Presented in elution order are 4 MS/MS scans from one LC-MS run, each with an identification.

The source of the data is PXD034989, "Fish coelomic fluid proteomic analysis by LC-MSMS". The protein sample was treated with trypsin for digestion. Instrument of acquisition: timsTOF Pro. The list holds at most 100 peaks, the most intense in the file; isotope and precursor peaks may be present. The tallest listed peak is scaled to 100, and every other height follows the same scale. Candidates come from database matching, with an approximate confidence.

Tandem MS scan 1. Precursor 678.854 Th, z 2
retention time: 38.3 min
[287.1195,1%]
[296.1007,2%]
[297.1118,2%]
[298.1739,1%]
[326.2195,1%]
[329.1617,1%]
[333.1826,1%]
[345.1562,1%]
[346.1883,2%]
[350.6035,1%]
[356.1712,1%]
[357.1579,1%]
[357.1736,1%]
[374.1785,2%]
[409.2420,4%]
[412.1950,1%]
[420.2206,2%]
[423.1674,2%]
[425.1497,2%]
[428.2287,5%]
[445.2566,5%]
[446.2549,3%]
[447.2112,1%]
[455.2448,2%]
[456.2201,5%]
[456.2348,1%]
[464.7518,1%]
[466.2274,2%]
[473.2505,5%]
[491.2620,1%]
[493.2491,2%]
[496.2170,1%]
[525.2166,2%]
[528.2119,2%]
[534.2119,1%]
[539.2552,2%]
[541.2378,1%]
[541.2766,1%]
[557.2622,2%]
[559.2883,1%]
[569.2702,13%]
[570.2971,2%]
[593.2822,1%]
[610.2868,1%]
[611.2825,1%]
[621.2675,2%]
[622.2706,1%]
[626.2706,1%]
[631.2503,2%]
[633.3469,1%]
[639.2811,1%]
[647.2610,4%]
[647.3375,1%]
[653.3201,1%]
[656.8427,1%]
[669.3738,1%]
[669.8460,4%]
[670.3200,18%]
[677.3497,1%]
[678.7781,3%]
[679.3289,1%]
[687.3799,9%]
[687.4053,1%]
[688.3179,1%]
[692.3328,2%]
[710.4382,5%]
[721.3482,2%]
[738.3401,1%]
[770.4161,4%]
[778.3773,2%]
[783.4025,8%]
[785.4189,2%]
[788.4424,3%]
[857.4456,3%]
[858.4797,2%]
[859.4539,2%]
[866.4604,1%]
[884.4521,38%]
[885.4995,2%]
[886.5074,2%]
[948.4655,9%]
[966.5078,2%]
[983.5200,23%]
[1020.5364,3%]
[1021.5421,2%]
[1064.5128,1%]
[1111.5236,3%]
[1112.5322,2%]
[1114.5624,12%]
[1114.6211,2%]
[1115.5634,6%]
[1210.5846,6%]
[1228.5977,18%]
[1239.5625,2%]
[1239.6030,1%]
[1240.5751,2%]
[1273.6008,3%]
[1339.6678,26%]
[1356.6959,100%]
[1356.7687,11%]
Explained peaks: internal NMV 345.16, a3 346.19, b3-18 356.17, b3-17 357.16, b3 374.18, y3 409.24, internal C(cam)YV 423.17, internal TC(cam)Y 425.15, a4 445.26, b4-18 455.24, b4-17 456.22, b8-17^2 466.23, b4 473.25, b5-17 557.26, y4 569.27, b6-18 669.37, p-18^2 669.85, y5 670.32, b6 687.38, b7-18 770.42, y6 783.40, b7 788.44, y7 884.45, b8 948.47, y8-17 966.51, y8 983.52, b9 1111.52, b9 13C 1112.53, y9 1114.56, y9 13C 1115.56, b10 1210.58, y10 1228.60, p 1356.70
Sequences that fit:
1. KNMVTLTC(cam)YVK - 0.99
Formula: C59H101N15O17S2
Calculated mass: 1355.6941 Da
Backbone bonds with an ion: 10 of 10
Observed mass: 1355.693 Da

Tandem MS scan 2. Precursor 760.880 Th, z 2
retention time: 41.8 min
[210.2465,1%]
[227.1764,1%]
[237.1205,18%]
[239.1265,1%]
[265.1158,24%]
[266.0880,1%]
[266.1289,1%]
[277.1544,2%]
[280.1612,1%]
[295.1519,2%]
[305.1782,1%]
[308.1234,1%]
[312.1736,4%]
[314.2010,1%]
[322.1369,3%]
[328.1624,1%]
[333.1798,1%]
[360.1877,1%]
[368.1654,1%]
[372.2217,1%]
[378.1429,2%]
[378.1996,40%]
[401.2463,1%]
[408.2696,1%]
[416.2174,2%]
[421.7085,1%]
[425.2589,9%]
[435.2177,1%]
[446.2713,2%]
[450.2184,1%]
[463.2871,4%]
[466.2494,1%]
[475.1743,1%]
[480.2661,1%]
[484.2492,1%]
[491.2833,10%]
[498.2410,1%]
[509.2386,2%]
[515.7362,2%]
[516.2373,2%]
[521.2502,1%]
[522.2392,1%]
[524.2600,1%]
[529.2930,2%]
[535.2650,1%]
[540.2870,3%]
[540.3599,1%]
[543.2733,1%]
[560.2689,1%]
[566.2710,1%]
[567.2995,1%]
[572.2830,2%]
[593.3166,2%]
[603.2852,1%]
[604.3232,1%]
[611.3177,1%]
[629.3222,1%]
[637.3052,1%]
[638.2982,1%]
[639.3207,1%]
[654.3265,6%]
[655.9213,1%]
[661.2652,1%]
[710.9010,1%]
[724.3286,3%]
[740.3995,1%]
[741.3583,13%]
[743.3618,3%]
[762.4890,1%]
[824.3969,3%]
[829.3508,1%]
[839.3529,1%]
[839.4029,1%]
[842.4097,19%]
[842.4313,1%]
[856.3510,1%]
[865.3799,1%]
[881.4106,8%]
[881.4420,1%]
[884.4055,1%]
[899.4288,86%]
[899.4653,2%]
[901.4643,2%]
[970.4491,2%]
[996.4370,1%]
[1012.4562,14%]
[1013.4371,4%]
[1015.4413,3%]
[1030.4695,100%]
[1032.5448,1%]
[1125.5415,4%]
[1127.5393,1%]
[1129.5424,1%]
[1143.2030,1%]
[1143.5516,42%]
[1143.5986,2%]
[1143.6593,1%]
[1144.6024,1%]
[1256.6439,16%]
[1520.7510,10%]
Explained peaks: internal LI 227.18, a2 237.12, b2 265.12, internal YL 277.15, y2-17 295.15, y2 312.17, b3-18 360.19, b3 378.20, y7^2 421.71, y3 425.26, y8^2 450.22, a4 463.29, b4 491.28, y9^2 515.74, y9^2 13C 516.24, y4 540.29, y10^2 572.28, y5-17 637.31, y5 654.33, y6-17 724.33, y6 741.36, y7-18 824.40, y7 842.41, y8-18 881.41, y8 899.43, y9-18 1012.46, y9-17 1013.44, y9 1030.47, y10-18 1125.54, y10 1143.55, y11 1256.64, p 1520.75
Sequences that fit:
1. TYLIMGTSNDIHR - 0.99
Formula: C65H105N19O21S
Calculated mass: 1519.7453 Da
Backbone bonds with an ion: 10 of 12
Observed mass: 1519.745 Da

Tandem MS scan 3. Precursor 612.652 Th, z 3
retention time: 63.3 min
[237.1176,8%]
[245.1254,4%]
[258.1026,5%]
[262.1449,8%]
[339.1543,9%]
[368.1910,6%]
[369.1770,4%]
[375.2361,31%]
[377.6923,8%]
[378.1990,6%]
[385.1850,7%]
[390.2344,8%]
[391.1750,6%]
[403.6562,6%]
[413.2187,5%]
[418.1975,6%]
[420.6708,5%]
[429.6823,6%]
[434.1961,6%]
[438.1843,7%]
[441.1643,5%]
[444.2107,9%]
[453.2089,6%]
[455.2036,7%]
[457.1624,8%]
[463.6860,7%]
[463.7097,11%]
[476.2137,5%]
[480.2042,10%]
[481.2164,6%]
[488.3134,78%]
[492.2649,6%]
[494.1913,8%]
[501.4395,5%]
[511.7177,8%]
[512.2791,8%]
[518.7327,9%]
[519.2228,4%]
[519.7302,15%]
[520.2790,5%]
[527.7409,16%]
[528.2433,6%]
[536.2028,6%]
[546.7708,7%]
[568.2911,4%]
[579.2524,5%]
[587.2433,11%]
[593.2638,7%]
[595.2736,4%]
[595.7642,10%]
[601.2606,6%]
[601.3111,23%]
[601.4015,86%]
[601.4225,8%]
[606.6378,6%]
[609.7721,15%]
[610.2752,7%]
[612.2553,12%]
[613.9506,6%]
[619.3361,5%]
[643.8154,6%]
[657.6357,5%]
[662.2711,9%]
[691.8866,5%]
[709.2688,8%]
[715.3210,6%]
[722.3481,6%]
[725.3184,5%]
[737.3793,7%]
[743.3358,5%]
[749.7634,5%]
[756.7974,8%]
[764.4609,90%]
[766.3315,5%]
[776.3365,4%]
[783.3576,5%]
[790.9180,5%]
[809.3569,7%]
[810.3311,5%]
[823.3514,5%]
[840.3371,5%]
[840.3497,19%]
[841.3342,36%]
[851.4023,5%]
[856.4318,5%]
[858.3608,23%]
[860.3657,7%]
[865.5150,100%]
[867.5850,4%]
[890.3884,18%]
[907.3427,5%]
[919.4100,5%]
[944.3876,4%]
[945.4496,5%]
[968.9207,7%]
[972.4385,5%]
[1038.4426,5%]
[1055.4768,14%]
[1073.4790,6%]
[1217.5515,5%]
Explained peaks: y2-17 245.13, b3-18 368.19, b3-17 369.18, y3 375.24, internal ITY 378.20, b7-18^2 420.67, b7^2 429.68, internal NDIT 444.21, y4 488.31, b9-18^2 527.74, b9-18^2 13C 528.24, y5 601.40, b10-17^2 609.77, b10-17^2 13C 610.28, b12-18^2 722.35, b6-18 725.32, b6 743.34, y6 764.46, b7-18 840.35, b7-17 841.33, b7 858.36, y7 865.52, b9-17 1055.48, b10-18 1217.55
Sequences that fit:
1. QEKQDNDITYLILSR - 0.99
Formula: C79H130N22O28
Calculated mass: 1834.9425 Da
Backbone bonds with an ion: 7 of 14
Observed mass: 1834.934 Da

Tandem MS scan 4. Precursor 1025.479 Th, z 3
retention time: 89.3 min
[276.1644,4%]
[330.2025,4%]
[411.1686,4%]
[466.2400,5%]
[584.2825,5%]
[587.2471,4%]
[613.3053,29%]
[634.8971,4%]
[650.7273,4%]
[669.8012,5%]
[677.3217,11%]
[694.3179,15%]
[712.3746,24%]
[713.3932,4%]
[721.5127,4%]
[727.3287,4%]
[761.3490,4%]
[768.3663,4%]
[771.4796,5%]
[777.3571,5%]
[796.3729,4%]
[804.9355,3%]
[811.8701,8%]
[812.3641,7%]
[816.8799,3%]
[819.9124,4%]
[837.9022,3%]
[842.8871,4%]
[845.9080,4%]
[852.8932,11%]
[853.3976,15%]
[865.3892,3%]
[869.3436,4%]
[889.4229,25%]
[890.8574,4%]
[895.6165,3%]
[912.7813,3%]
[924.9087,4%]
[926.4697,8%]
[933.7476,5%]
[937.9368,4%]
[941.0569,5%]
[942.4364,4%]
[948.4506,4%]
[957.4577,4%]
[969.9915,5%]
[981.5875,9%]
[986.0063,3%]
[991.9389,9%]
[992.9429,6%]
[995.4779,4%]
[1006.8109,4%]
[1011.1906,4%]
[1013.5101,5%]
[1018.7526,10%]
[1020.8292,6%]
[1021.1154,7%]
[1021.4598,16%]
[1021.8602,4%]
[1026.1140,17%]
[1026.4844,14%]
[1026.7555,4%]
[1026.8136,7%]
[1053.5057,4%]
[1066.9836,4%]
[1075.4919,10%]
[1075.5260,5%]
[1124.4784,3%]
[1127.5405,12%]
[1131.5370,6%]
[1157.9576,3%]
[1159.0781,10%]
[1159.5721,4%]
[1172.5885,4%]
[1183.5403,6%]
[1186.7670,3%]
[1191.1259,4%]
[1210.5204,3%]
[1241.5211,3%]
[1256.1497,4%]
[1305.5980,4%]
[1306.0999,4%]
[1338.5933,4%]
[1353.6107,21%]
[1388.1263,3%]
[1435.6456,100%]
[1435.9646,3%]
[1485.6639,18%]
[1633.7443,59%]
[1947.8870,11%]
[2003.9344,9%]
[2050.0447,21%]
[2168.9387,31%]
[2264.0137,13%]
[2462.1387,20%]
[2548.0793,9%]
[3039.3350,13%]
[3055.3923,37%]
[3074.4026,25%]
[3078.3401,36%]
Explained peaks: y3 466.24, y4 613.31, y5 712.37, b14^2 816.88, b16^2 924.91, y7 926.47, y16-18^2 937.94, y17^2 995.48, y8 1013.51, y9 1127.54, y23^2 1388.13, b13 1485.66, b17 1947.89, b20 2264.01, b22 2462.14
Sequences that fit:
1. EGLIC(cam)HPYDPGFVFSEVNSDVVFYQR - 0.90
Formula: C141H200N34O42S
Calculated mass: 3073.4280 Da
Backbone bonds with an ion: 12 of 25
Observed mass: 3073.415 Da